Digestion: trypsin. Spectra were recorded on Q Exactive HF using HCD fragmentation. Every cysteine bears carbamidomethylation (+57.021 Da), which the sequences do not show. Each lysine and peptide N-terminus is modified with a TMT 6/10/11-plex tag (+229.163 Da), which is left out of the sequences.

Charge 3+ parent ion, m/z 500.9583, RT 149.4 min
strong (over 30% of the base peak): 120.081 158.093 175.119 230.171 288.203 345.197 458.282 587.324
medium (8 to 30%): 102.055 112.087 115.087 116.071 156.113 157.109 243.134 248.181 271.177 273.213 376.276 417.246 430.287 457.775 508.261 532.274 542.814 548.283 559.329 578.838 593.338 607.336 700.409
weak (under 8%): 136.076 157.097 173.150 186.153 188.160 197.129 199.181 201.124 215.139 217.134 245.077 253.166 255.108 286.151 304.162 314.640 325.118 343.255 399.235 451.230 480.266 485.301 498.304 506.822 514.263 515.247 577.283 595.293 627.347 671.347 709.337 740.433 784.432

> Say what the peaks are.
175.12 = y1+; 288.20 = y2+; 417.25 = y3+; 532.27 = y4+; 457.78 = y7++; 578.84 = y9++; 345.20 = b1+; 458.28 = b2+; 587.32 = b3+; 700.41 = b4+; 485.30 = b6++; 542.81 = b7++; 607.34 = b8++; 157.11 = y1-H2O+; 158.09 = y1-NH3+; 271.18 = y2-NH3+; 399.24 = y3-H2O+; 514.26 = y4-H2O+; 515.25 = y4-NH3+; 671.35 = y5-NH3+; 784.43 = y6-NH3+; 430.29 = a2+; 559.33 = a3+; 215.14 = internal LE-CO; 243.13 = internal LE; 245.08 = internal DE; 498.30 = internal IIRD; 102.06 = imm(E); 112.09 = imm(R-NH3); 230.17 = cleaved tag

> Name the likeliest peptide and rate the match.
DLEIIRDELR [secure, 99%]

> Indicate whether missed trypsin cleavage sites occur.
Yes, 1; the enzyme did not cut after R6.